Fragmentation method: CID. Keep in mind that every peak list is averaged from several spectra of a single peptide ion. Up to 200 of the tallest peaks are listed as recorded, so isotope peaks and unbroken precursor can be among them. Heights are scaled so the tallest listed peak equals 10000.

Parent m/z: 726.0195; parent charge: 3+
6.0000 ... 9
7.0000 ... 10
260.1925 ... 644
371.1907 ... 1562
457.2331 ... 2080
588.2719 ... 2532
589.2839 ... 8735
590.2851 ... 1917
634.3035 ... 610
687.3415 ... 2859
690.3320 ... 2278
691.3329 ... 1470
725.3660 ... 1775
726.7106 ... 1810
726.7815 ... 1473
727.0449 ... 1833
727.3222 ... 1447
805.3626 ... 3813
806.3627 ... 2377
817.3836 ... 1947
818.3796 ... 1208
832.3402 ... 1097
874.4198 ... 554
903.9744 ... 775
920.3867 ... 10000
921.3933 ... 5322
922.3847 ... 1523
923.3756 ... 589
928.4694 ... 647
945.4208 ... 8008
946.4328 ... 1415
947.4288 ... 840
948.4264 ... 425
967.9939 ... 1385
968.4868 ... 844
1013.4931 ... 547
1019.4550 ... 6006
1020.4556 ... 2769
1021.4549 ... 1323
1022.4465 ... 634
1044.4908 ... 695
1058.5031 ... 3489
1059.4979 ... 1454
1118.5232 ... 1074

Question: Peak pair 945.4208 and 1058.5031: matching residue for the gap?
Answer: The peaks are 113.0823 apart, matching leucine or isoleucine (L/I) with residue mass 113.0841.

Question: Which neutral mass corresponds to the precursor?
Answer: 2175.037 Da, from (m/z − 1.00728) × 3.

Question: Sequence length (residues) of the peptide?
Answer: The peptide has 19 residues.

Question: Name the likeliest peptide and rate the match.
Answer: ISQQMVEELVVDDTPETSR - almost certain, 99%

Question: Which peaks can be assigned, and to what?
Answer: 920.39 is y8+; 589.28 is y5+; 945.42 is b8+; 1019.46 is y9+; 921.39 is y8+ isotope; 805.36 is y7+; 1058.50 is b9+; 687.34 is b6+; 1020.46 is y9+ isotope; 588.27 is b5+; 806.36 is y7+ isotope; 690.33 is y6+; 457.23 is b4+; 590.29 is y5+ isotope; 922.38 is y8+ 2nd isotope; 691.33 is y6+ isotope; 1059.50 is b9+ isotope; 946.43 is b8+ isotope; 1021.45 is y9+ 2nd isotope; 1118.52 is y10+; 947.43 is b8+ 2nd isotope; 1022.45 is y9+ 3rd isotope; 923.38 is y8+ 3rd isotope; 948.43 is b8+ 3rd isotope